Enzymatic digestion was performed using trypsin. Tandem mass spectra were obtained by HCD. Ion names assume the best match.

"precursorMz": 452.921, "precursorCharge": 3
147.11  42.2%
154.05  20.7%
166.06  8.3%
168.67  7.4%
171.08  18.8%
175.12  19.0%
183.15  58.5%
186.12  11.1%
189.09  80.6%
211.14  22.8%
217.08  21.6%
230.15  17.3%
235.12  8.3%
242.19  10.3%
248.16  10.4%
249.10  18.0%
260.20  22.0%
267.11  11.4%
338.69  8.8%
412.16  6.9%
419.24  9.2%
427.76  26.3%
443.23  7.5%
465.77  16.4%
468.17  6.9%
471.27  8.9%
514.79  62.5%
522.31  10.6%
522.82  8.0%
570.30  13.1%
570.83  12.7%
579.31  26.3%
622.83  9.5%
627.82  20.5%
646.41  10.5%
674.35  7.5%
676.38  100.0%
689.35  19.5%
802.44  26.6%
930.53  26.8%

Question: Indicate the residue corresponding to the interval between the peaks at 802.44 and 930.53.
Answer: Measured gap 128.09 versus residue mass 128.09: a match to lysine (K).

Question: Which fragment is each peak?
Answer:
* 147.11 = y1
* 189.09 = a2
* 217.08 = b2
* 443.23 = y4-17
* 465.77 = y8^2+
* 522.31 = y9^2+
* 570.30 = b10^2+
* 570.83 = y10^2+
* 689.35 = y6
* 802.44 = y7
* 930.53 = y8

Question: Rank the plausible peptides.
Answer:
1. SEPIKLTQQNAK | 99%

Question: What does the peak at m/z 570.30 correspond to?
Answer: That peak, m/z 570.30, is b10^2+: the first 10 residues (SEPIKLTQQN), charge 2+.

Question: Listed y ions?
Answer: y1, y6, y7, y8, y9 and y10.

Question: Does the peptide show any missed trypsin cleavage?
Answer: 1, after K5.

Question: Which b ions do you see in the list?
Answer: b2 and b10.